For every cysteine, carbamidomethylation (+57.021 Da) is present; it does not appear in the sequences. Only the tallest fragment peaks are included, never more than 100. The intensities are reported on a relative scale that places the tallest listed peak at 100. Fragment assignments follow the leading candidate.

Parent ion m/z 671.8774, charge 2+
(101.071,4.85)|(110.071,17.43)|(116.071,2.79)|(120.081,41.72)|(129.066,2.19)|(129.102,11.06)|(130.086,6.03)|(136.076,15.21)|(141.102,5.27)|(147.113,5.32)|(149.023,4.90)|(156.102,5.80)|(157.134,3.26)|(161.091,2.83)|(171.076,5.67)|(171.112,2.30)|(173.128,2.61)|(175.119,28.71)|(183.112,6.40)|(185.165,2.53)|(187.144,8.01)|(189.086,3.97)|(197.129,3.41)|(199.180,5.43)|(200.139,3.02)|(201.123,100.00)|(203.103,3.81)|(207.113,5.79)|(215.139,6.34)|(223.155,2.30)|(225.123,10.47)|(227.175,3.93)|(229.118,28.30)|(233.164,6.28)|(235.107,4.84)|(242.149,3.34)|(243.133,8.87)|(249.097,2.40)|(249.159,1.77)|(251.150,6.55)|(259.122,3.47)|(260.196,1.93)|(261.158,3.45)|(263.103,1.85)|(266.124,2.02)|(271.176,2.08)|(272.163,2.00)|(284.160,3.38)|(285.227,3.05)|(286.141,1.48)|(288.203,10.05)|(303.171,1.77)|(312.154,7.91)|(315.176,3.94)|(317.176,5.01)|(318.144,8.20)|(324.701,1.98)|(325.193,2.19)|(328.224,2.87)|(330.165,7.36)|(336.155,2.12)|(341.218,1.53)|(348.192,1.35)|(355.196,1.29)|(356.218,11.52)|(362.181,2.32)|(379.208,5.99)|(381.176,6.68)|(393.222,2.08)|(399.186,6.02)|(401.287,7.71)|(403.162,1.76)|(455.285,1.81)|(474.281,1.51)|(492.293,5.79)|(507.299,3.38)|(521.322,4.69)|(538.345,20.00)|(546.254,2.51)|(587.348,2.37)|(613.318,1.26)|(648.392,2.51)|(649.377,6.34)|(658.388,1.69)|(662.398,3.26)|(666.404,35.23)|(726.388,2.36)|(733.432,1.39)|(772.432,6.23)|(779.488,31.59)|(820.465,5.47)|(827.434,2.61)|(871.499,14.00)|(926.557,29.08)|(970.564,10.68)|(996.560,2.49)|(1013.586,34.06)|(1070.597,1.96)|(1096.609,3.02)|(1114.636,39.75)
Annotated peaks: {"101.071": "imm Q", "110.071": "imm H", "120.081": "imm F", "161.091": "internal TS-CO", "171.076": "internal TS-H2O", "175.119": "y1", "187.144": "internal IT-CO", "189.086": "internal TS", "197.129": "internal IT-H2O", "199.180": "internal LL-CO", "201.123": "a2", "207.113": "internal SF-CO", "215.139": "internal IT", "223.155": "internal HL-CO", "227.175": "internal LL", "229.118": "b2", "233.164": "internal FI-CO", "235.107": "internal SF", "242.149": "internal IQ", "251.150": "internal HL", "261.158": "internal FI", "266.124": "internal QH", "271.176": "y2-NH3", "288.203": "y2", "312.154": "b3-H2O", "318.144": "internal TSF-H2O", "325.193": "y5-NH3^2", "330.165": "b3", "336.155": "internal TSF", "348.192": "internal SFI", "379.208": "internal IQH", "399.186": "b4-H2O", "401.287": "y3", "492.293": "internal IQHL", "507.299": "y8^2", "521.322": "y4-NH3", "538.345": "y4", "546.254": "b5-H2O", "649.377": "y5-NH3", "666.404": "y5", "779.488": "y6", "926.557": "y7", "996.560": "y8-NH3", "1013.586": "y8", "1114.636": "y9"}
Possible identities:
- DITSFIQHLLR (99%)
Modified residues: none
Elemental formula: C61H99N17O17
Calculated mass: 1341.7405 Da
Explained intensity: 71%
Cleavages seen: 9 of 10
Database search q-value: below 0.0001
Measured neutral mass: 1341.740 Da
Order not shown by the fragments: D1-I2

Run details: The sample comes from Schistosoma mansoni. Conditions of this sample: material: male head; time: adult, 45 days after mouse infection; sex: male. Protein cleavage by trypsin.